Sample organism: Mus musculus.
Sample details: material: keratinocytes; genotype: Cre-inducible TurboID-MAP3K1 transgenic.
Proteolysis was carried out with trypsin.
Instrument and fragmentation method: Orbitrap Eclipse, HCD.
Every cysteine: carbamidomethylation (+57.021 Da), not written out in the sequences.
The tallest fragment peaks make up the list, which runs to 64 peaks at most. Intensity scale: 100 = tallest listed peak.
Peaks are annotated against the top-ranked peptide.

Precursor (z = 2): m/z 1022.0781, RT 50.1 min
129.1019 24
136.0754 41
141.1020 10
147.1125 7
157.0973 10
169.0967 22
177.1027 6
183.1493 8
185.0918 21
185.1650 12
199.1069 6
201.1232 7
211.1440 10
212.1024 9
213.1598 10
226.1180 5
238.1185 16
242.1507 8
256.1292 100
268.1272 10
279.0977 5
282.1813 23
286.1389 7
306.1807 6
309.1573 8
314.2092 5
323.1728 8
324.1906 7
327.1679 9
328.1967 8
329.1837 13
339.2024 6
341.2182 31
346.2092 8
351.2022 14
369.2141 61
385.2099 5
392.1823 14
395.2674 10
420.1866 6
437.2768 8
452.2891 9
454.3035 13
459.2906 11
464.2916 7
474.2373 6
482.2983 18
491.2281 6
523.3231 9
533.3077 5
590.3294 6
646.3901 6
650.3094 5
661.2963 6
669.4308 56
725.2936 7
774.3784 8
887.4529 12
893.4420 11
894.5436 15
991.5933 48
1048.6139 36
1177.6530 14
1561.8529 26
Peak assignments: 147.1125 -> y1 +K; 346.2092 -> y3 +QA; 459.2906 -> y4 +L; 669.4308 -> y6 +PL; 894.5436 -> y9 +PGA; 991.5933 -> y10 +P; 1048.6139 -> y11 +G; 1177.6530 -> y12 +E; 1561.8529 -> y16; 185.0918 -> b2 +SP; 256.1292 -> b3 +A; 369.2141 -> b4 +L; 482.2983 -> b5 +L; 129.1019 -> y1-18; 201.1232 -> y2-17; 328.1967 -> y3-18; 329.1837 -> y3-17; 238.1185 -> b3-18; 351.2022 -> b4-18; 464.2916 -> b5-18; 157.0973 -> a2; 341.2182 -> a4; 454.3035 -> a5; 141.1020 -> internal PA-28; 169.0967 -> internal PA; 183.1493 -> internal LP-28; 211.1440 -> internal LP; 226.1180 -> internal PGA; 242.1507 -> internal LQ; 268.1272 -> internal PST-18; 282.1813 -> internal PAL; 286.1389 -> internal PST; 309.1573 -> internal GPPG; 323.1728 -> internal PPGA; 339.2024 -> internal GAPL; 385.2099 -> internal PSTV; 395.2674 -> internal PALL; 452.2891 -> internal PLLQ; 523.3231 -> internal PLLQA; 533.3077 -> internal PPGAPL
Top hit: SPALLPSTVEGPPGAPLLQAK (0.99)
Mods: none; Elemental formula: C93H155N23O28; Monoisotopic mass: 2042.1412 Da; Cleavages seen: 12 of 20; Protein: 182 kDa tankyrase-1-binding protein (Tnks1bp1, P58871); Residues: 568-588; Species: Mus musculus; Precursor neutral mass: 2042.142 Da; Order not fixed by the main ion series: S1-P2, P6-V9, P13-A15, P16-L17, Q19-A20